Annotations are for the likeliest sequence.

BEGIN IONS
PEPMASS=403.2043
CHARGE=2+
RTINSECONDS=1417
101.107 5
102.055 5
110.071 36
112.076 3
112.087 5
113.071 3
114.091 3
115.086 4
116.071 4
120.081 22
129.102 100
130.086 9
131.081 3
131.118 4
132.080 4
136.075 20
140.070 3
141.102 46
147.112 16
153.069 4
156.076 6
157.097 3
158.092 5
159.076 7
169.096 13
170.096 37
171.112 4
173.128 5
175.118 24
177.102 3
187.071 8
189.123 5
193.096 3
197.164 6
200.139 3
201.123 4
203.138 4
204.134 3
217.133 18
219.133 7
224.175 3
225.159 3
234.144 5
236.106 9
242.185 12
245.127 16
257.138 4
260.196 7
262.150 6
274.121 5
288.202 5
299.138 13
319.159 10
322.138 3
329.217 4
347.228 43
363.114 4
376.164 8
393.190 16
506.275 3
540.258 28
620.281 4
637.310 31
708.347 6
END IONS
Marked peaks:
112.087  Imm-R-NH3
120.081  Imm-F
141.102  a2
158.092  y1-NH3
169.096  b2
175.118  y1
262.150  y2
319.159  y5^2
376.164  y3-NH3
393.190  y3
540.258  y4
620.281  y5-NH3
637.310  y5
708.347  y6
Sequence: PAPFMSR, confident
Mods: none
Precursor mass error: -1.5 ppm
Backbone bonds with an ion: 6 of 6
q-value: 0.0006
Source protein: Extracellular matrix protein 1 (ECM1, F6QYS3)

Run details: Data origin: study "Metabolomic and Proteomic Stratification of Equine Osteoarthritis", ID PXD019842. The sample was taken from Equus caballus. Synovial fluid treated with hyaluronidase and filtered; native or ProteoMiner-depleted; trypsin (plus Lys-C for depleted) digestion; nanoLC Q Exactive, 60, 90 or 120 min gradients. Sample details: material: synovial fluid; extract: ProteoMiner depleted. The digesting enzyme was trypsin. Spectra from Q Exactive.